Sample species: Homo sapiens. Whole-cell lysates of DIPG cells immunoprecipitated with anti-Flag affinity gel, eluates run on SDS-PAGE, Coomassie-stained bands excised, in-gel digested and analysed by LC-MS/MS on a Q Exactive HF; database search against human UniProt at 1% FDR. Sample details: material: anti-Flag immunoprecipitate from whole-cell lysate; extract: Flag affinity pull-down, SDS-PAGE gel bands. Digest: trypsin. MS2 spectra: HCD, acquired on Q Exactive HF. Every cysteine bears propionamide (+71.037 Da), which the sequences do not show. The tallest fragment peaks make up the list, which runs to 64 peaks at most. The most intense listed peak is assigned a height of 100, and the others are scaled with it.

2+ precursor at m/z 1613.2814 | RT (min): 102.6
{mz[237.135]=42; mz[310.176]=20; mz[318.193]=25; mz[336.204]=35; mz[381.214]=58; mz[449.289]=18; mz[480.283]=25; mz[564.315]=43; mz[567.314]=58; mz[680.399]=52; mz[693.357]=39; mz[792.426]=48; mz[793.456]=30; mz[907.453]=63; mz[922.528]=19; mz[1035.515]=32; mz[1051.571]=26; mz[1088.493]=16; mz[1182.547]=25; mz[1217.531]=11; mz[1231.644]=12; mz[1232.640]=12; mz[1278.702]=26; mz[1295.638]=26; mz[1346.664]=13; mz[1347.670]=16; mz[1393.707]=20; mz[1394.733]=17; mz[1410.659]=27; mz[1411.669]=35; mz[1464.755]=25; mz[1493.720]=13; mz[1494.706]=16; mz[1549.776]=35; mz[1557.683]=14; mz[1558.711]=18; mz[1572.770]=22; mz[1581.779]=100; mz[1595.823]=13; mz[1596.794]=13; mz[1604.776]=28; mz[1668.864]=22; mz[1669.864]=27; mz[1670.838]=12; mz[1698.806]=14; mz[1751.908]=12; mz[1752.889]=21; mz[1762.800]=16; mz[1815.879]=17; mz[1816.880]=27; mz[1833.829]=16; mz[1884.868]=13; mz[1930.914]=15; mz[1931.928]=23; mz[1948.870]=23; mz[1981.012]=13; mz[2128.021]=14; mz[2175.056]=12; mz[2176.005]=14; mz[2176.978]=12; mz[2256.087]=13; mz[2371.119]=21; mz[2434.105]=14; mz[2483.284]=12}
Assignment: HVVLDEVDQM[+15.9949]LDM[+15.9949]GFADQVEEILSVAYK
Conf.: firm, 99%
PTMs: oxidation on M10 and oxidation on M13
Elemental formula: C141H221N33O49S2
Calculated mass: 3224.5257 Da
Mass error: +7.0 ppm
Bond coverage: 21 of 27
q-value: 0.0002
From protein: Nucleolar RNA helicase 2 (DDX21, Q9NR30)
Organism: Homo sapiens
Measured neutral mass: 3224.548 Da
Annotated peaks:
{mz[237.135]=42 "b2"; mz[310.176]=20 "y2"; mz[318.193]=25 "b3-H2O"; mz[336.204]=35 "b3"; mz[381.214]=58 "y3"; mz[449.289]=18 "b4"; mz[480.283]=25 "y4"; mz[564.315]=43 "b5"; mz[567.314]=58 "y5"; mz[680.399]=52 "y6"; mz[693.357]=39 "b6"; mz[792.426]=48 "b7"; mz[793.456]=30 "unassigned"; mz[907.453]=63 "b8"; mz[922.528]=19 "y8"; mz[1035.515]=32 "b9"; mz[1051.571]=26 "y9"; mz[1088.493]=16 "unassigned"; mz[1182.547]=25 "b10"; mz[1217.531]=11 "unassigned"; mz[1231.644]=12 "unassigned"; mz[1232.640]=12 "unassigned"; mz[1278.702]=26 "y11"; mz[1295.638]=26 "b11"; mz[1346.664]=13 "b12-CH4SO"; mz[1347.670]=16 "b12-CH4SO M+1"; mz[1393.707]=20 "unassigned"; mz[1394.733]=17 "unassigned"; mz[1410.659]=27 "b12"; mz[1411.669]=35 "b12 M+1"; mz[1464.755]=25 "y13"; mz[1493.720]=13 "unassigned"; mz[1494.706]=16 "unassigned"; mz[1549.776]=35 "unassigned"; mz[1557.683]=14 "b13"; mz[1558.711]=18 "unassigned"; mz[1572.770]=22 "unassigned"; mz[1581.779]=100 "unassigned"; mz[1595.823]=13 "unassigned"; mz[1596.794]=13 "unassigned"; mz[1604.776]=28 "prec-NH3++"; mz[1668.864]=22 "y15"; mz[1669.864]=27 "y15 M+1"; mz[1670.838]=12 "unassigned"; mz[1698.806]=14 "unassigned"; mz[1751.908]=12 "unassigned"; mz[1752.889]=21 "unassigned"; mz[1762.800]=16 "unassigned"; mz[1815.879]=17 "y16"; mz[1816.880]=27 "y16 M+1"; mz[1833.829]=16 "unassigned"; mz[1884.868]=13 "unassigned"; mz[1930.914]=15 "y17"; mz[1931.928]=23 "y17 M+1"; mz[1948.870]=23 "unassigned"; mz[1981.012]=13 "unassigned"; mz[2128.021]=14 "unassigned"; mz[2175.056]=12 "unassigned"; mz[2176.005]=14 "unassigned"; mz[2176.978]=12 "unassigned"; mz[2256.087]=13 "unassigned"; mz[2371.119]=21 "unassigned"; mz[2434.105]=14 "y21"; mz[2483.284]=12 "unassigned"}